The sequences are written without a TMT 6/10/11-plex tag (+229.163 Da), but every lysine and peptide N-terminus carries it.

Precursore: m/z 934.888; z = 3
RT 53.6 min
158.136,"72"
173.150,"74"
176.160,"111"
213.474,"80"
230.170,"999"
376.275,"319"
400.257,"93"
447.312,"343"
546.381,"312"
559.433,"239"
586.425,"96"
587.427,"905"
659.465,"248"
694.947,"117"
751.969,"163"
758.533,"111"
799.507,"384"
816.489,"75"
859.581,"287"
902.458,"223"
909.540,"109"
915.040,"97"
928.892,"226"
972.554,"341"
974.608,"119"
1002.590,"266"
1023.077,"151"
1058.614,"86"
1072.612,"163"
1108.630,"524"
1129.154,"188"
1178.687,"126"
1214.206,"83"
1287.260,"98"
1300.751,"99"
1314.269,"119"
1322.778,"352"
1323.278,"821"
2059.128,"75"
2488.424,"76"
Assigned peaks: 376.28 y1, 447.31 y2, 546.38 y3, 659.47 y4, 758.53 y5, 859.58 y6, 974.61 y7, 694.95 y9²⁺, 751.97 y10²⁺, 816.49 y11²⁺, 909.54 y13²⁺, 1002.59 y15²⁺, 1108.63 y17²⁺, 587.43 b1, 799.51 b3, 400.26 b3²⁺, 1300.75 b8, 915.04 b11²⁺, 972.55 b12²⁺, 1023.08 b13²⁺, 1129.15 b15²⁺, 1178.69 b16²⁺, 1214.21 b17²⁺, 559.43 a1, 928.89 parent-H2O³⁺, 230.17 whole tag
Match: KPDSVSVENGKDTVIVAK - 99%
Modifications: only the fixed ones; Monoisotopic mass: 2801.6674 Da; Bonds covered: 13 of 17; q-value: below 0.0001; From protein: Myosin-binding protein C, fast-type (MYBPC2, A0A3Q2KR66); Residues: 126-143; Protein's organism: Equus caballus; Precursor neutral mass: 2801.642 Da; Order not shown by the fragments: P2-D3, S4-V5, S6-V7, G10-K11

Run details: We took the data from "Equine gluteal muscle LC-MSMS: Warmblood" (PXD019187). The specimen is from Equus caballus. Sample conditions: strain: Warmblood; material: gluteus medius muscle; mixed groups: myofibrillar myopathy and control horses in one TMT10 set; extract: RIPA buffer protein extract, tryptic peptides. The protein sample was treated with trypsin for digestion. Run on Q Exactive HF.